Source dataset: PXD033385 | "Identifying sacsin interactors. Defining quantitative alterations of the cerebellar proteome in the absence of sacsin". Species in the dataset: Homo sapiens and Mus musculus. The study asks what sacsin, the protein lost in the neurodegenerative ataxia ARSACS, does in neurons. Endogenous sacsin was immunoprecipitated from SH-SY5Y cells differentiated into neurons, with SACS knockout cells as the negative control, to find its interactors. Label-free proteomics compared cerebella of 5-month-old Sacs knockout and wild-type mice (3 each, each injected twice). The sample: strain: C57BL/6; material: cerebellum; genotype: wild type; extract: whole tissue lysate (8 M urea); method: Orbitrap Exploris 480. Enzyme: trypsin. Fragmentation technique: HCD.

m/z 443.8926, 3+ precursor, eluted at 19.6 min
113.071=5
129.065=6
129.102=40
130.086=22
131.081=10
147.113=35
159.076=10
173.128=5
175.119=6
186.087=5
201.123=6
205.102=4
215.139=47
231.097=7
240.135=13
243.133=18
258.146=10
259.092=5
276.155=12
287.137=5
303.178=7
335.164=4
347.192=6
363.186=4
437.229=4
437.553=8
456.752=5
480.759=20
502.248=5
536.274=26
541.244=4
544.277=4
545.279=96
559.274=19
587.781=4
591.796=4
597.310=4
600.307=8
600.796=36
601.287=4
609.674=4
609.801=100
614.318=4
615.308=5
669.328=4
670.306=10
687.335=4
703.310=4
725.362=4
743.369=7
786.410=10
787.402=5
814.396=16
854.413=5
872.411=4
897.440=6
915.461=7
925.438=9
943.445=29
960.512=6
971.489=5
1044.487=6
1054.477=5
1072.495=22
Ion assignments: 147.113: y1 | 276.155: y2 | 502.248: y4 | 559.274: y5 | 687.335: y6 | 786.410: y7 | 971.489: y9 | 159.076: b2 | 258.146: b3 | 544.277: b6 | 129.102: y1-H2O | 130.086: y1-NH3 | 669.328: y6-H2O | 670.306: y6-NH3 | 335.164: y6-H2O++ | 897.440: y8-NH3 | 240.135: b3-H2O | 131.081: a2 | 287.137: int. TGQ
Candidates:
#1 GTVTGQVQGPEEK, probability 0.99
Modifications: none
Chemical formula: C55H92N16O22
Calculated mass: 1328.6572 Da
Error: -0.9 ppm
Share of listed intensity explained: 28%
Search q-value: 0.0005
Source protein: Acylphosphatase-2 (Acyp2, P56375)
Residues: 53-65
Protein's organism: Mus musculus